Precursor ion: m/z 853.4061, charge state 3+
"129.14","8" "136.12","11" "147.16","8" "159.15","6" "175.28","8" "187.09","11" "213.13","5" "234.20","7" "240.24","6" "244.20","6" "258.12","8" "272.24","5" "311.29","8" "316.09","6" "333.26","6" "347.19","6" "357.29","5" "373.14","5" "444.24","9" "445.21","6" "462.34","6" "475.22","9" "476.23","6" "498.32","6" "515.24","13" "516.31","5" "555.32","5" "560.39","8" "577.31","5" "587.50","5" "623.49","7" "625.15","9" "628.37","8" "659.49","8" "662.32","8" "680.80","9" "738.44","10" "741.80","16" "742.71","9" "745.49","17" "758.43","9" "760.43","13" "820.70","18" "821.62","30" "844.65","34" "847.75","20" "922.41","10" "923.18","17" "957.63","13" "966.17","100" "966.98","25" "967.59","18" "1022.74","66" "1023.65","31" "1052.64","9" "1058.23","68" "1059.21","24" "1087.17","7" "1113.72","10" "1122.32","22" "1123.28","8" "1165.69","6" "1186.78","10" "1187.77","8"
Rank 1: ADEQALSQLLEDRDVDAVDENGR [almost certain, 99%]
Chemical formula: C103H168N32O44; Mass error: +2.8 ppm; Precursor neutral mass: 2557.196 Da; Residues whose order the peaks leave open: A1-D2, Q8-L10, R13-D16, A17-D19, E20-G22
Fragment assignments:
* 966.17 = y17²⁺
* 1058.23 = y19²⁺
* 1022.74 = y18²⁺
* 1122.32 = y20²⁺
* 847.75 = prec-H2O³⁺
* 745.49 = y13²⁺
* 515.24 = b5
* 760.43 = y7
* 187.09 = b2
* 922.41 = y16²⁺
* 1186.78 = y21²⁺
* 680.80 = y12²⁺
* 1052.64 = b10-NH3
* 475.22 = y4
* 444.24 = b4
* 175.28 = y1
* 628.37 = b6
* 623.49 = y11²⁺
* 159.15 = a2
* 316.09 = b3
* 498.32 = b5-NH3
* 516.31 = b5 M+1

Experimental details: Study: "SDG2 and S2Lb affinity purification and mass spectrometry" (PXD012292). The sample is from Arabidopsis thaliana. The sample: material: seedlings; time: 10 days old. Digestion protease: trypsin. The peptides were measured on Orbitrap Fusion. Fragment masses are of low resolution, good to about 0.5 m/z.